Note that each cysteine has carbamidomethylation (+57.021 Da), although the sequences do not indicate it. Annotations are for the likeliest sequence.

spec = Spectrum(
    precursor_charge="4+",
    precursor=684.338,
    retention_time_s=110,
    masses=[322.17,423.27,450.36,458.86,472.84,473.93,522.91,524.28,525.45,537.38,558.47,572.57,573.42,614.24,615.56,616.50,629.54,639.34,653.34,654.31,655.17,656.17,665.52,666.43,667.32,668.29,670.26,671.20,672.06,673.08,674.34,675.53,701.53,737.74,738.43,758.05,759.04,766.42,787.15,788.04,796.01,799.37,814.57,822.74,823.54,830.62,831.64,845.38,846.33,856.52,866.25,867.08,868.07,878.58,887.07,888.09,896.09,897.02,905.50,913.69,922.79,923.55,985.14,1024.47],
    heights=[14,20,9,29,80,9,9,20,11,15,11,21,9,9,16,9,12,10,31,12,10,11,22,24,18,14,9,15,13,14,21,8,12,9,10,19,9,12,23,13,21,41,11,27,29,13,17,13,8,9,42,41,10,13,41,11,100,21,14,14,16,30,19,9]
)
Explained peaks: y2 = 322.17, y3 = 423.27, y4 = 524.28, y5 = 653.34, y6 = 766.42, y8 = 1024.47, y13++ = 796.01, y14++ = 831.64, y15++ = 896.09, b7 = 845.38, b8++ = 472.84, b9++ = 537.38, b14++ = 799.37, b16++ = 913.69, b17++ = 985.14, y15-H2O++ = 887.07, y5 isotope = 654.31, b7 isotope = 846.33
ID: AHYVLM(ox)NVEAPQEVIDE(me)LETTFR (prob. 0.60) / AHYVLM(ox)NVEAPQEVID(me)ELETTFR (prob. 0.10) / AH(ox)YVLMNVEAPQEVIDE(me)LETTFR (prob. 0.10)

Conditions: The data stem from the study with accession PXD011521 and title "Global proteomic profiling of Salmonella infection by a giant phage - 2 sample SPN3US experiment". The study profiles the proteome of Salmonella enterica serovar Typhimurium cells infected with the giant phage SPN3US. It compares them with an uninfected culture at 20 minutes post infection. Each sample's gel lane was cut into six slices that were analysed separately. Protease: trypsin. Analysis was carried out on LTQ Orbitrap Velos. Low-resolution MS/MS; allow 0.5 m/z on fragment masses.